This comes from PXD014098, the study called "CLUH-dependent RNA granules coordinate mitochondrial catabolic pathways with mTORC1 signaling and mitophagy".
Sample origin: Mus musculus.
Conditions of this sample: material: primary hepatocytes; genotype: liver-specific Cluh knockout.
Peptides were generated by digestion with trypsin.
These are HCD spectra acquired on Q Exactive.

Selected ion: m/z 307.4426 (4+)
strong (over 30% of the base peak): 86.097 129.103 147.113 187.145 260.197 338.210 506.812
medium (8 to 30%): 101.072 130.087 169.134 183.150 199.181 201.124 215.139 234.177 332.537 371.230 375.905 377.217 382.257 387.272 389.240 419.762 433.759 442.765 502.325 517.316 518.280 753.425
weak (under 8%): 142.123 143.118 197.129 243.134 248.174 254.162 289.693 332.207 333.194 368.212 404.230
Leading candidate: TLPRKIEELK
Match confidence: firm, 99%
Modified residues: none | Molecular formula: C55H99N15O16 | Intensity explained: 73% | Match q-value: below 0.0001 | From protein: Carboxylic ester hydrolase (Ces2g, E9PV38) | Position in protein: 542-551 | Protein's organism: Mus musculus | Measured neutral mass: 1225.741 Da | Order not fixed by the main ion series: P3-I6
Assigned peaks:
Imm-L/I 86.10
y8^3 338.21
a2 187.15
y1-H2O 129.10
y1 147.11
y8^2 506.81
y2 260.20
y3-H2O 371.23
y1-NH3 130.09
y9^3 375.91
b7^2 419.76
y3 389.24
PRKIEE internal 753.43
y4 518.28
PRK internal 382.26
b2 215.14
IE internal 243.13
b5-H2O^2 289.69
b2-H2O 197.13
PR internal 254.16